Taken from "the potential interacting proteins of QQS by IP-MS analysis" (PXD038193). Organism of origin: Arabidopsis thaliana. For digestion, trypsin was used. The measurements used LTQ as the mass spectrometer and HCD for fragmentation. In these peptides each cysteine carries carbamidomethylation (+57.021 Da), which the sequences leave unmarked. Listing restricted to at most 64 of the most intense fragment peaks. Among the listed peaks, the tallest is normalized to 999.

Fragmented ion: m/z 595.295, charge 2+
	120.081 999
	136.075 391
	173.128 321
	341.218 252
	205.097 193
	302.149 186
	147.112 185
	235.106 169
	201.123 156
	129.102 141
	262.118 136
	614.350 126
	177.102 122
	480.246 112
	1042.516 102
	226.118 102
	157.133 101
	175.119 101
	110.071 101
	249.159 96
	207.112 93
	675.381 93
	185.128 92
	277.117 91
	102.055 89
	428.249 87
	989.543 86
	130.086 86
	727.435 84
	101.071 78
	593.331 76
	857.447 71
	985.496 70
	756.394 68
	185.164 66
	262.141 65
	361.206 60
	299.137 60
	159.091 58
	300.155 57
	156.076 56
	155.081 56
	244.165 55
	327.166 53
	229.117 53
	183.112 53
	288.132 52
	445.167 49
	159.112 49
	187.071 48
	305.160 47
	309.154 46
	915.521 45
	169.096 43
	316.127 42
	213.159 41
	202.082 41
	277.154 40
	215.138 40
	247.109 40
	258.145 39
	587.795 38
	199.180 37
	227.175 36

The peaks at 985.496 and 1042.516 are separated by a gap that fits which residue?
Spacing 57.020 -> glycine (G), residue mass 57.021.

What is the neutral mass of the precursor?
The expression (m/z − 1.00728) × 2 evaluates to 1188.575 Da.

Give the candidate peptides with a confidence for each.
FGGATYLGFEK [very likely]

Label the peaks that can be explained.
147.112 y1 | 480.246 y4 | 593.331 y5 | 756.394 y6 | 857.447 y7 | 985.496 y9 | 1042.516 y10 | 205.097 b2 | 262.118 b3 | 129.102 y1-H2O | 130.086 y1-NH3 | 258.145 y2-H2O | 177.102 a2 | 102.055 E immonium | 120.081 F immonium | 136.075 Y immonium

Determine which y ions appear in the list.
y1, y4, y5, y6, y7, y9 and y10.

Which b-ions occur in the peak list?
b2 and b3.

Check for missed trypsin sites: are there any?
No, none.

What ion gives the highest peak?
mz=120.081; ion=F immonium; description=the immonium ion of phenylalanine